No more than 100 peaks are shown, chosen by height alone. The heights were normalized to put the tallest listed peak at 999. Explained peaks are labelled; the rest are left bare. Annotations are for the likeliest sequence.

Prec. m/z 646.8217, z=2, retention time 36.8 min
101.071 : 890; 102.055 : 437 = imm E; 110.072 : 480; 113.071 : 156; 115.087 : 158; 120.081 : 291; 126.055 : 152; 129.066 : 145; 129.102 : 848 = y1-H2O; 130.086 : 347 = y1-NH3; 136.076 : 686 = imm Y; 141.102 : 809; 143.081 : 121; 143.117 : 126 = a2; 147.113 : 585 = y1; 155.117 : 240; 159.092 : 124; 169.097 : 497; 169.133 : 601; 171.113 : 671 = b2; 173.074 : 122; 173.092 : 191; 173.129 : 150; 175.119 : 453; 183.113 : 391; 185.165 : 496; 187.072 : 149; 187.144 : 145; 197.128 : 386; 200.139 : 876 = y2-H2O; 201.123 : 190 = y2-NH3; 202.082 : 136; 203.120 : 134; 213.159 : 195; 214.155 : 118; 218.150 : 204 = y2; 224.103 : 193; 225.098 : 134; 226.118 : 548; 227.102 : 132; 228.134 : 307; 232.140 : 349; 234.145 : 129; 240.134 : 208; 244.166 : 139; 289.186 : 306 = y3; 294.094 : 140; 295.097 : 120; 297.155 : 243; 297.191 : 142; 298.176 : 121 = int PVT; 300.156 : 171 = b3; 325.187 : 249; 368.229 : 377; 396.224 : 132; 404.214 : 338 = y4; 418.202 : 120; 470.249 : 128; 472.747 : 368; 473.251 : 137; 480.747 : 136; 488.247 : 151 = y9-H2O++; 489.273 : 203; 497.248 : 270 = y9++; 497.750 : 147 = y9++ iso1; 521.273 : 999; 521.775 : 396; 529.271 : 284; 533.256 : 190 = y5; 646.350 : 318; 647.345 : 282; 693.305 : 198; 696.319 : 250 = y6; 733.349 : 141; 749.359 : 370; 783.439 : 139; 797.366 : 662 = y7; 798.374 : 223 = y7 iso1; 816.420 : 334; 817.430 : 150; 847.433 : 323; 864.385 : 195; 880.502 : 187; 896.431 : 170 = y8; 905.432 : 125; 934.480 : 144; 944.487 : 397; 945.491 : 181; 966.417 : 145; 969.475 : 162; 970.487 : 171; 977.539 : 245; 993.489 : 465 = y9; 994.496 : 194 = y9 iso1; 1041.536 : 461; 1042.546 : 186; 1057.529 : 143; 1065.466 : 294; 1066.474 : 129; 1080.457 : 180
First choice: IGEPVTYEN(+0.98)AAK, 99%
Mods: deamidation on N9
Calculated monoisotopic mass: 1291.6296 Da
Precursor mass error: -0.6 ppm
Share of listed intensity explained: 31%
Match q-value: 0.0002
Source protein: Replication protein A 70 kDa DNA-binding subunit (RPA1, Q24492)
Location: 115-126
Observed mass: 1291.629 Da
Stretches of unproven order: I1-G2

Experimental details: The sample material stems from Drosophila melanogaster. Digestion of the proteins employed trypsin. Fragmentation by HCD; spectra measured on Q Exactive.